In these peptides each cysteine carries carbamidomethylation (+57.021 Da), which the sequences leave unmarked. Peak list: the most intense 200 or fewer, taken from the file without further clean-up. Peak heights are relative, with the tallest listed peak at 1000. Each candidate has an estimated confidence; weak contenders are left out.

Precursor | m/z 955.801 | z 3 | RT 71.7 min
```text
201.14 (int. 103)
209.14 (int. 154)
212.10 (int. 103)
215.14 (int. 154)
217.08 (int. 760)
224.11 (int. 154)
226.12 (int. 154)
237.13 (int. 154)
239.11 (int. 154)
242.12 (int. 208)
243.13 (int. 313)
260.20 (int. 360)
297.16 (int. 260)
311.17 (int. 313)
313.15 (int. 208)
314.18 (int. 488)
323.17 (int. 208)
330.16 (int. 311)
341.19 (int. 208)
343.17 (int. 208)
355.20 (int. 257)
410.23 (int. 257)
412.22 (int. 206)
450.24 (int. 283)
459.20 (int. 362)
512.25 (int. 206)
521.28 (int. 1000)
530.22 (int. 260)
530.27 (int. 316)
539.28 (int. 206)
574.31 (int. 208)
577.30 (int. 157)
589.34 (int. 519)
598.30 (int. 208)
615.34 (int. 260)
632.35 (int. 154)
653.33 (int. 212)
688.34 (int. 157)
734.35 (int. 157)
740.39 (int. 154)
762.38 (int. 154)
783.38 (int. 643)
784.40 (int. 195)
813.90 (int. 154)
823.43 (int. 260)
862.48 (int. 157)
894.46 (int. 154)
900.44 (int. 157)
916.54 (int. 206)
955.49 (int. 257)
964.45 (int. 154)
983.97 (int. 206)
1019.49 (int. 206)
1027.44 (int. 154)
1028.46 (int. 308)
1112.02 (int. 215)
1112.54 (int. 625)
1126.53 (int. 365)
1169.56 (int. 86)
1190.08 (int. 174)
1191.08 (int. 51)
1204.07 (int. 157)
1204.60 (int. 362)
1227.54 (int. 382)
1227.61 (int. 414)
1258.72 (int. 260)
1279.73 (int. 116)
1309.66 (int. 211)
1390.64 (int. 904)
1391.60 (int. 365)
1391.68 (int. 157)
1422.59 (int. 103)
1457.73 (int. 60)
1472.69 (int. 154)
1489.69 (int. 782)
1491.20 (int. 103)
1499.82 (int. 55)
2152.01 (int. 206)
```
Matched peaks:
b2: 217.08
int APAA: 311.17
b3: 330.16
y3: 450.24
b4: 459.20
b5-H2O: 512.25
y4: 521.28
int PAATHV: 577.30
y6: 783.38
y17^2: 983.97
y18^2: 1019.49
y8: 1027.44
y20^2: 1112.02
y9: 1126.53
y22^2: 1204.07
y10: 1227.54
y11: 1390.64
b15-H2O: 1457.73
y12-NH3: 1472.69
y12: 1489.69
y19: 2152.01
Best match: SELEAIANAPAATHVYTVEDFDAFQR, probability 90%
Calculated monoisotopic mass: 2864.3617 Da
Matched intensity: 39%
Backbone bonds with an ion: 15 of 25
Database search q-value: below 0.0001
Observed mass: 2864.381 Da

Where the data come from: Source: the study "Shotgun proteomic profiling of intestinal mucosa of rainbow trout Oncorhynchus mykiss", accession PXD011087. Sample source (organism): Oncorhynchus mykiss. Experimental condition: material: posterior intestinal mucosa; treatment: mock exposure (sterile tryptic soya broth); time: 3 days post exposure; extract: FASP tryptic digest. The peptides result from digestion with trypsin. The measurements were made on TripleTOF 5600.